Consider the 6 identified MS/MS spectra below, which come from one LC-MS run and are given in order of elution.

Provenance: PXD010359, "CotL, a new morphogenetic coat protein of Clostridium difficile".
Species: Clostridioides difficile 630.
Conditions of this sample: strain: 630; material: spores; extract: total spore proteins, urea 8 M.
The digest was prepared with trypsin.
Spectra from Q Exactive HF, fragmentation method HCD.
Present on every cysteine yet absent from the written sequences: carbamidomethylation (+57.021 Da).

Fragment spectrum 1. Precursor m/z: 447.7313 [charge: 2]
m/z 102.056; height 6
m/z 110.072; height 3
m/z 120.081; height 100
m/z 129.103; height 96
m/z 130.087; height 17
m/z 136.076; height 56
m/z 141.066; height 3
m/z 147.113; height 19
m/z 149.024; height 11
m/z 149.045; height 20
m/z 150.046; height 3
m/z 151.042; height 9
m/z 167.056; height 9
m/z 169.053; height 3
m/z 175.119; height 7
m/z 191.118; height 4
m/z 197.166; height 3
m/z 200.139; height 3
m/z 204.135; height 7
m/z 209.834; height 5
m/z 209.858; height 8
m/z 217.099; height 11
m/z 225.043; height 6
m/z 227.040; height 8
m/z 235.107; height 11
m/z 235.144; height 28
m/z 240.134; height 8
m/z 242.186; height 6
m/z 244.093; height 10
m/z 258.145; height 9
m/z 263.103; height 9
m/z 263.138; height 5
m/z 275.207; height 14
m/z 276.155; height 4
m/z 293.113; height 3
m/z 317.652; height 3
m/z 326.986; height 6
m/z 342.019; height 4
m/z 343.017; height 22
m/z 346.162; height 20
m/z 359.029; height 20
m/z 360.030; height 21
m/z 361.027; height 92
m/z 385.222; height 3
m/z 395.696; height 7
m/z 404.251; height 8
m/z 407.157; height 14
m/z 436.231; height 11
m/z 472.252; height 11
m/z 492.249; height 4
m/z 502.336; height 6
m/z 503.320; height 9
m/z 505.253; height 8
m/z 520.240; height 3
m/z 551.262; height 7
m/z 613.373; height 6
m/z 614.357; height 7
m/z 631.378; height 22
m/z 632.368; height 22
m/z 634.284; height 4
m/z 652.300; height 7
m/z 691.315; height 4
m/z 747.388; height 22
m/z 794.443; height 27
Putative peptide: FDEVKEK - 0.99
Share of listed intensity explained: 37%; Bond coverage: 6 of 6; Protein match: Pyruvate carboxylase (pycA, Q18CA4); Protein positions: 852-858; Protein's organism: Clostridioides difficile; Precursor neutral mass: 893.448 Da
Assigned peaks: 102.06: imm(E), 120.08: imm(F), 129.10: y1-H2O, 130.09: y1-NH3, 147.11: y1, 235.11: a2, 258.15: y2-H2O, 263.10: b2, 276.16: y2, 404.25: y3, 503.32: y4, 614.36: y5-H2O, 632.37: y5, 747.39: y6

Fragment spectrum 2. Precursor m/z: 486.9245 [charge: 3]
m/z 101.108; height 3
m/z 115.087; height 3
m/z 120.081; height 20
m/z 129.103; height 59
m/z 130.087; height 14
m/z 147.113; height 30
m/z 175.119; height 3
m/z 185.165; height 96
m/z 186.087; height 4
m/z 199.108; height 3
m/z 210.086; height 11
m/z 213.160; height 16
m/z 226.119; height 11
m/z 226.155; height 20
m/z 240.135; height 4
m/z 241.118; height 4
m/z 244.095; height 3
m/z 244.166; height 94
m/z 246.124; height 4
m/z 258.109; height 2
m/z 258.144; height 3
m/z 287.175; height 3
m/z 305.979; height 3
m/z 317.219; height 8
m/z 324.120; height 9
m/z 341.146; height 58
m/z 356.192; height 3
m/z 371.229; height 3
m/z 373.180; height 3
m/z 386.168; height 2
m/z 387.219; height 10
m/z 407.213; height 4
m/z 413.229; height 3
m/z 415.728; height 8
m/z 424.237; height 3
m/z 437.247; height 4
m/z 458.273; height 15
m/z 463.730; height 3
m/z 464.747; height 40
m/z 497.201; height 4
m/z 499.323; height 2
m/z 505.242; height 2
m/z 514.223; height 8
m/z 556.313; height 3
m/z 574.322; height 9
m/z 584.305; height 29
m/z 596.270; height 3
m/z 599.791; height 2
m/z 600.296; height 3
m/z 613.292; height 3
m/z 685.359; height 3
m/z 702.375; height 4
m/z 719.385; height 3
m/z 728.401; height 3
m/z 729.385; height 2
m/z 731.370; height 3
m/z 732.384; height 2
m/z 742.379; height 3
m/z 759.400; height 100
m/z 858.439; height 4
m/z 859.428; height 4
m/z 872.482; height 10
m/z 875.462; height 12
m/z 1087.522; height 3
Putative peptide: KEIKNDFPQDPK - 0.99
Share of listed intensity explained: 46%; Bond coverage: 7 of 11; Protein match: Pyruvate, phosphate dikinase (ppdK, Q181Z4); Protein positions: 190-201; Protein's organism: Clostridioides difficile; Precursor neutral mass: 1457.752 Da
Assigned peaks: 101.11: a1, 120.08: imm(F), 129.10: y1-H2O, 130.09: y1-NH3, 147.11: y1, 226.16: y2-H2O, 240.14: b2-H2O, 241.12: b2-NH3, 244.17: y2, 258.14: b2, 341.15: int PQD, 356.19: b6-NH3²⁺, 371.23: b3, 499.32: b4, 505.24: int KNDF, 584.31: y5, 599.79: b10-NH3²⁺, 600.30: b10-NH3²⁺ M+1, 728.40: b6, 731.37: y6, 858.44: b7-NH3, 875.46: b7
Likely also present: VIGQEQAVK (2+, m/z 486.28): 213.16: b2, 317.22: y3, 574.32: y5, 702.38: y6, 759.40: y7, 872.48: y8

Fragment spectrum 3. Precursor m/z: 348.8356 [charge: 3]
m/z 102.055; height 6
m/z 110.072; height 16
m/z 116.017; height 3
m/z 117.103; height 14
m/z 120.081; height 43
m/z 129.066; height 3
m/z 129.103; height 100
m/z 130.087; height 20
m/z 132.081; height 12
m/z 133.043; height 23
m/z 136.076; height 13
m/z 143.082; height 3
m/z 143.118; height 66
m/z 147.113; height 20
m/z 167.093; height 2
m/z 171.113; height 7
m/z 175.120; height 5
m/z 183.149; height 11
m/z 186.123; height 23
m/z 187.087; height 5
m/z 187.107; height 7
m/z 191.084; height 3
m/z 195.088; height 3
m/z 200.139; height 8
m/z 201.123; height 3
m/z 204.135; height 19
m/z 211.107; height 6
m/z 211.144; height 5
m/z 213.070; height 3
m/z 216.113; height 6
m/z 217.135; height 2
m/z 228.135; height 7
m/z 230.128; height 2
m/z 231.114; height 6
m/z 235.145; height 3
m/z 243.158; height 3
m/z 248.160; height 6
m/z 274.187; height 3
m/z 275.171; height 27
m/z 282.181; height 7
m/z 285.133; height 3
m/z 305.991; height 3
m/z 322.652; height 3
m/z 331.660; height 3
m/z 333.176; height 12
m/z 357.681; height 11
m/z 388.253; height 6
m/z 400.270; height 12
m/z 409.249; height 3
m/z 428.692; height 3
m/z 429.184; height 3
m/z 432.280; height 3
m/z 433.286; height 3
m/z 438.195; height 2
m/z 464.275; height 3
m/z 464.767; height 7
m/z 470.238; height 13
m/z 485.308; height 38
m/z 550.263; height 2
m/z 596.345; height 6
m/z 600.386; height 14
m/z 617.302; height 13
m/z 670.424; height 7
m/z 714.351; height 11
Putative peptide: GLCPFHGEK - 0.95
Share of listed intensity explained: 52%; Bond coverage: 6 of 8; Protein match: DNA primase (dnaG, Q18BX2); Protein positions: 36-44; Protein's organism: Clostridioides difficile; Precursor neutral mass: 1043.485 Da
Assigned peaks: 102.06: imm(E), 110.07: imm(H), 120.08: imm(F), 129.10: y1-H2O, 130.09: y1-NH3, 133.04: imm(C(cam)), 143.12: a2, 147.11: y1, 167.09: y3²⁺, 171.11: b2, 333.18: y3, 357.68: y6²⁺, 428.69: y7-H2O²⁺, 429.18: y7-NH3²⁺, 470.24: y4, 617.30: y5, 714.35: y6

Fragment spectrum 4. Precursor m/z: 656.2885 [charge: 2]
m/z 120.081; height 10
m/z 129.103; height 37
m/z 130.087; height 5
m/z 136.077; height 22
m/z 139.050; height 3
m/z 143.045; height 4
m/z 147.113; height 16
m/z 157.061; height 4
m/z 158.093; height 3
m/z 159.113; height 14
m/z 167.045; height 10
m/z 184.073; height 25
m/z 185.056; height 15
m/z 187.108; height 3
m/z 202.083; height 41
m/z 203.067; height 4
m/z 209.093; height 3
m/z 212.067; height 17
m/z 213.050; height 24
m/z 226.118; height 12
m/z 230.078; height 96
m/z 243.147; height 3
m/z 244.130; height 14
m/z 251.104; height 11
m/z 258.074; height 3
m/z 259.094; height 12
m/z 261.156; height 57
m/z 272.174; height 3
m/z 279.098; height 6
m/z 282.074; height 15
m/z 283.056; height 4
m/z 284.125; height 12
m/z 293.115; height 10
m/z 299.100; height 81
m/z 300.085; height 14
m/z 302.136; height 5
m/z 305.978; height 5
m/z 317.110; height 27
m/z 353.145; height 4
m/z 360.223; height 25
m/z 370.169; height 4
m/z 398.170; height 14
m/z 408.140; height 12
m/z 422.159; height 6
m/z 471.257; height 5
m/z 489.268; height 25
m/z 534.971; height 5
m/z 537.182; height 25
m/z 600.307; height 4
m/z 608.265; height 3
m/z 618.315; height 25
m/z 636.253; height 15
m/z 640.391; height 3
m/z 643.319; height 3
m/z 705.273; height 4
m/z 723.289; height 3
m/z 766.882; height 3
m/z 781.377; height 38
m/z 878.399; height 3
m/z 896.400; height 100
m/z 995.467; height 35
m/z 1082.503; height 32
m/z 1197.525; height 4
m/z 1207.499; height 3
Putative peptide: NDSVDYEEVNK - 0.99
Share of listed intensity explained: 85%; Bond coverage: 10 of 10; Protein match: Phosphohexomutase (CD630_23180, Q185J2); Protein positions: 146-156; Protein's organism: Clostridioides difficile; Precursor neutral mass: 1310.562 Da
Assigned peaks: 129.10: y1-H2O, 130.09: y1-NH3, 136.08: imm(Y), 147.11: y1, 159.11: int SV-CO, 185.06: int DS-H2O, 187.11: int SV, 202.08: a2, 203.07: int DS, 212.07: b2-H2O, 213.05: b2-NH3, 230.08: b2, 243.15: y2-H2O, 244.13: y2-NH3, 251.10: int DY-CO, 259.09: int EE, 261.16: y2, 279.10: int DY, 284.13: int DSV-H2O, 293.12: int YE, 299.10: b3-H2O, 300.09: b3-NH3, 302.14: int DSV, 317.11: b3, 360.22: y3, 398.17: b4-H2O, 408.14: int DYE, 422.16: int YEE, 471.26: y4-H2O, 489.27: y4, 537.18: int DYEE, 600.31: y5-H2O, 618.32: y5, 781.38: y6, 878.40: y7-H2O, 896.40: y7, 995.47: y8, 1082.50: y9, 1197.53: y10

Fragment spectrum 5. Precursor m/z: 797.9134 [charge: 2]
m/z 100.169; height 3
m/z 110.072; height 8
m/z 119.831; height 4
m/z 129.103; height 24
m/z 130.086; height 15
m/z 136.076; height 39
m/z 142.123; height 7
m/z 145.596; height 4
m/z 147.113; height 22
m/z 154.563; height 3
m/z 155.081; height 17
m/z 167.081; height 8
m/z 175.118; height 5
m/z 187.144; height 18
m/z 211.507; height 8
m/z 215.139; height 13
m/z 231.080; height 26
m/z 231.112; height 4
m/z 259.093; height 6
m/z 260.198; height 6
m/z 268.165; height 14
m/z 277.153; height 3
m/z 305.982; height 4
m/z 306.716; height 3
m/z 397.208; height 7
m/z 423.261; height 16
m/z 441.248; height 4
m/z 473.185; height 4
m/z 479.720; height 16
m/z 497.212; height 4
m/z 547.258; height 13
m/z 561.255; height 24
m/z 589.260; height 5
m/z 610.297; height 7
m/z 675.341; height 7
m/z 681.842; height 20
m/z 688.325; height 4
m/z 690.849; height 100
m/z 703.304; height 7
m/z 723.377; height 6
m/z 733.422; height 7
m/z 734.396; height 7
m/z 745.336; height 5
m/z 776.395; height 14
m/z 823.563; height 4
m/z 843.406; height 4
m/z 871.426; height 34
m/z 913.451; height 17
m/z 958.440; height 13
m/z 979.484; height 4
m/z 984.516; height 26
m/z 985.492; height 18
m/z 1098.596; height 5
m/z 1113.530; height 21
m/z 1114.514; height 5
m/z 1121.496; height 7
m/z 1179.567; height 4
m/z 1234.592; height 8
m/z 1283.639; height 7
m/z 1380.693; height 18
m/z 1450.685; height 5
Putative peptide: ITPGIEAHTHDYIK - 0.99
Share of listed intensity explained: 55%; Bond coverage: 9 of 13; Protein match: Diaminopimelate decarboxylase (lysA, Q188C1); Protein positions: 155-168; Protein's organism: Clostridioides difficile; Precursor neutral mass: 1593.812 Da
Assigned peaks: 110.07: imm(H), 129.10: y1-H2O, 130.09: y1-NH3, 136.08: imm(Y), 147.11: y1, 155.08: int PG, 187.14: a2, 215.14: b2, 260.20: y2, 268.17: int PGI, 277.15: int YI, 397.21: int PGIE, 423.26: y3, 675.34: y5, 681.84: y12-H2O²⁺, 690.85: y12²⁺, 776.40: y6, 913.45: y7, 1113.53: y9, 1283.64: y11, 1380.69: y12
Likely also present: ASSNHILPQEDINR (2+, m/z 797.40): 175.12: y1, 497.21: b5, 610.30: b6, 723.38: b7, 871.43: y7, 984.52: y8

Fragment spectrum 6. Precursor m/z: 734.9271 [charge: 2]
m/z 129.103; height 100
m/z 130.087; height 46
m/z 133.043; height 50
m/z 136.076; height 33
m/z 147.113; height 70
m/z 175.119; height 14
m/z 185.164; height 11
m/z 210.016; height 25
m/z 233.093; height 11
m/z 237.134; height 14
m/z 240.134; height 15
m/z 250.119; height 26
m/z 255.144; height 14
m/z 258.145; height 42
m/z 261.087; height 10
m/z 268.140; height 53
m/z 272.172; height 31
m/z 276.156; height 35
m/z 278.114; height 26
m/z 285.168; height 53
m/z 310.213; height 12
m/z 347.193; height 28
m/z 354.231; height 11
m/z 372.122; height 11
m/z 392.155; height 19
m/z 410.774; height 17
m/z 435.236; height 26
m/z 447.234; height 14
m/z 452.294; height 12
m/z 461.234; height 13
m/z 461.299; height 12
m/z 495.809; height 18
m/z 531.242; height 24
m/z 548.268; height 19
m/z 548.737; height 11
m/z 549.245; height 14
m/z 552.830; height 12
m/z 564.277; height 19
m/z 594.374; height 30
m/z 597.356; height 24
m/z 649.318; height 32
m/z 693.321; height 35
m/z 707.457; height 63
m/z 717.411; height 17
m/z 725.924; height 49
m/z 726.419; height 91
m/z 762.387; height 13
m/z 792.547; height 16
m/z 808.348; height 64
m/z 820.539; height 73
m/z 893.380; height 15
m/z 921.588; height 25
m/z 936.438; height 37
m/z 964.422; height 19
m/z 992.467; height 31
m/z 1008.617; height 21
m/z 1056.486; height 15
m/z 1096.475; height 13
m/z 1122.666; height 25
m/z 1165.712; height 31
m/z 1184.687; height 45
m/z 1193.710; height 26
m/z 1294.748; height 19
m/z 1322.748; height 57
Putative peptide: QRPIVIITSNAEK - 0.99
Share of listed intensity explained: 65%; Bond coverage: 9 of 12; Protein match: ATPase (CD630_22490, Q185C3); Protein positions: 156-168; Protein's organism: Clostridioides difficile; Precursor neutral mass: 1467.840 Da
Assigned peaks: 129.10: y1-H2O, 130.09: y1-NH3, 147.11: y1, 258.15: y2-H2O, 268.14: b2-NH3, 276.16: y2, 285.17: b2, 310.21: int PIV, 347.19: y3, 354.23: b6²⁺, 410.77: b7²⁺, 452.29: b8-H2O²⁺, 461.23: y4, 461.30: b8²⁺, 495.81: b9-H2O²⁺, 531.24: y5-NH3, 548.27: y5, 552.83: b10-H2O²⁺, 594.37: b5, 597.36: b11²⁺, 649.32: y6, 707.46: b6, 725.92: parent-H2O²⁺, 726.42: parent-NH3²⁺, 792.55: a7, 820.54: b7, 921.59: b8, 1008.62: b9, 1122.67: b10, 1165.71: a11, 1184.69: y11, 1193.71: b11, 1294.75: a12, 1322.75: b12